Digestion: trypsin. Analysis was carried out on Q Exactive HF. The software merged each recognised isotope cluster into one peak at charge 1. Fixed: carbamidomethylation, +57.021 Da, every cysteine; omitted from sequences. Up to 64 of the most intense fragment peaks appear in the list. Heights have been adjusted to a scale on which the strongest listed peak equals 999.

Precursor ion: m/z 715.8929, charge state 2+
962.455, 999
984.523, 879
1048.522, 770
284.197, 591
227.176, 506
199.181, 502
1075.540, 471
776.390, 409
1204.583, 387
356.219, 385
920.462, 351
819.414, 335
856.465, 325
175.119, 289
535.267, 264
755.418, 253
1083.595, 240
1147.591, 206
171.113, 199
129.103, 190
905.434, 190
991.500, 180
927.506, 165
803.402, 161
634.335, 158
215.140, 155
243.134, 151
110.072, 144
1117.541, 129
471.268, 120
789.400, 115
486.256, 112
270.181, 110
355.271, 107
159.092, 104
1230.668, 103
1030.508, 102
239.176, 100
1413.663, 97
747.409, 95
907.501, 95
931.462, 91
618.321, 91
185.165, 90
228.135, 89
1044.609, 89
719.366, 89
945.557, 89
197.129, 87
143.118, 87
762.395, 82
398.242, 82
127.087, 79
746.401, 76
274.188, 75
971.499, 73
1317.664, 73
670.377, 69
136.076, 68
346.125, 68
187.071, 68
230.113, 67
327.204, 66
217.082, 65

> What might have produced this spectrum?
IGIVGATGQVGGVM[+15.9949]R (0.99)

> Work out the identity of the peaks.
143.118: a2
171.113: b2
175.119: y1
228.135: VGA internal
230.113: GAT internal
270.181: GIV internal
284.197: b3
327.204: GIVG internal
471.268: y5-CH4SO
535.267: y5
634.335: y6
755.418: y8-CH4SO
762.395: y7
819.414: y8
856.465: y9-CH4SO
920.462: y9
927.506: y10-CH4SO
984.523: y11-CH4SO
991.500: y10
1030.508: y11-H2O
1048.522: y11
1083.595: y12-CH4SO
1147.591: y12

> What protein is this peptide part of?
Aspartate-semialdehyde dehydrogenase (asd2, A0ABY3Z7M0), residues 3 to 17.

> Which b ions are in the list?
b2 and b3.

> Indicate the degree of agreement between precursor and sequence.
Calculated m/z: 715.8928; error: +0.1 ppm.

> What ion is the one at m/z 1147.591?
The ion y12 accounts for m/z 1147.591: the last 12 residues (VGATGQVGGVMR), charge 1+.